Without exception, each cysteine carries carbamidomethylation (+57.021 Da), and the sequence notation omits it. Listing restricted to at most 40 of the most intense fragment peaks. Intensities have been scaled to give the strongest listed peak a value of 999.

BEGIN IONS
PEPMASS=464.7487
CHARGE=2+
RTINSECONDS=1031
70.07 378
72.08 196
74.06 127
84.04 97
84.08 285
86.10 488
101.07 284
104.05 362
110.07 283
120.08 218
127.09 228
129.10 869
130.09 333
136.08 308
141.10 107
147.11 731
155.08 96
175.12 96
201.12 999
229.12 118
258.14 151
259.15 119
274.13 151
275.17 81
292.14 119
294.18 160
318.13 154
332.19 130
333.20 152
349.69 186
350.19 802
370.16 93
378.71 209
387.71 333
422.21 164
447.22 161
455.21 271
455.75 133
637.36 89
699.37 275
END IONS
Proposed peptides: {"GPHTEIFK": 0.95}
PTMs: none
Monoisotopic mass: 927.4814 Da
Precursor mass error: +1.5 ppm
Intensity explained: 51%
Bonds covered: 4 of 7
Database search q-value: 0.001
Organism: Psylliodes chrysocephalus
Observed mass: 927.483 Da
Order not fixed by the main ion series: G1-P2, T4-I6
Assigned peaks: Imm-P at 70.07 | Imm-T at 74.06 | Imm-E-H2O at 84.04 | Imm-K-NH3 at 84.08 | Imm-L/I at 86.10 | Imm-H at 110.07 | Imm-F at 120.08 | a2 at 127.09 | y1-H2O at 129.10 | y1-NH3 at 130.09 | y1 at 147.11 | b2 at 155.08 | b3-H2O at 274.13 | b3 at 292.14 | y2 at 294.18 | y6-H2O^2 at 378.71 | y6^2 at 387.71 | parent-H2O^2 at 455.75 | y5 at 637.36

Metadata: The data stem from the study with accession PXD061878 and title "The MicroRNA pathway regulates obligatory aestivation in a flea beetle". The specimen is from Psylliodes chrysocephalus. Sample details: material: whole body, adult females (pool of 4). Enzyme: trypsin. The instrument in this experiment was Q Exactive; ions were fragmented by HCD.